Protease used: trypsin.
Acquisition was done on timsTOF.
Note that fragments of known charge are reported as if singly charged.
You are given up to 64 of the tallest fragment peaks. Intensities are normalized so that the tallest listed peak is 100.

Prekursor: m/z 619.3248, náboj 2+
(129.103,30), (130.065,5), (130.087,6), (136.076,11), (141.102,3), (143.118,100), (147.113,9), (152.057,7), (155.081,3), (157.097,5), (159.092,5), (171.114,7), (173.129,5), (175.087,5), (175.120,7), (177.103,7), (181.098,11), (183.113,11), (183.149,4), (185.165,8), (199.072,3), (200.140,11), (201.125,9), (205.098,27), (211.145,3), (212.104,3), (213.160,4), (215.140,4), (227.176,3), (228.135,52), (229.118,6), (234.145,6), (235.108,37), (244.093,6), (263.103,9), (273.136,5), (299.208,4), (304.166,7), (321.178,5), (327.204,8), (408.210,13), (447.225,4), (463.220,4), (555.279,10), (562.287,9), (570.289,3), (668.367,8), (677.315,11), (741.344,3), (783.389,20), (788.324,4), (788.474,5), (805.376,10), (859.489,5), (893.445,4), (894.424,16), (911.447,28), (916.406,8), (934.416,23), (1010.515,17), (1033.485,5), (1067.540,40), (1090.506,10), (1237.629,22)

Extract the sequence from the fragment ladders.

Given a precursor m/z of 619.3248 and a charge of 2+, the neutral mass equals 1236.635 Da.

y ladder as read from the C-terminus, with water plus a proton (19.018) as the base:
y1 147.113: +128.095 = K
y2 234.145: +87.032 = S
y3 321.178: +87.033 = S
y4 408.210: +87.032 = S
y5 555.279: +147.069 = F
y6 668.367: +113.088 = L/I
y7 783.389: +115.022 = D
y8 911.447: +128.058 = Q
y9 1010.515: +99.068 = V
y10 1067.540: +57.025 = G
End of the y ladder to MH+: 170.10 = L/I with the terminal +57.02

b series from the N-terminal end, starting value H+ (1.007):
b1 171.114: +170.107 = L/I with the terminal +57.02
b2 228.135: +57.021 = G
b3 327.204: +99.069 = V
b5 570.289: +243.085 = perhaps D + Q, or E + N, or G + W (order unknown)

The assignment is [Carbamidomethyl]-LGVQDLFSSSK, and calculation gives its mass as 1236.635 Da. Telling L from I takes more than these masses.

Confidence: strong, 85%
Fragment annotation: 129.10 y1-H2O, 130.09 y1-NH3, 143.12 a1, 147.11 y1, 157.10 int(GV), 171.11 b1, 200.14 a2, 201.13 int(DL-CO), 228.14 b2, 229.12 int(DL), 234.15 y2, 235.11 int(FS), 244.09 int(QD), 299.21 a3, 321.18 y3, 327.20 b3, 408.21 y4, 447.23 y8-H2O^2, 463.22 int(DLFS), 555.28 y5, 570.29 b5, 668.37 y6, 783.39 y7, 893.45 y8-H2O, 894.42 y8-NH3, 911.45 y8, 1010.52 y9, 1067.54 y10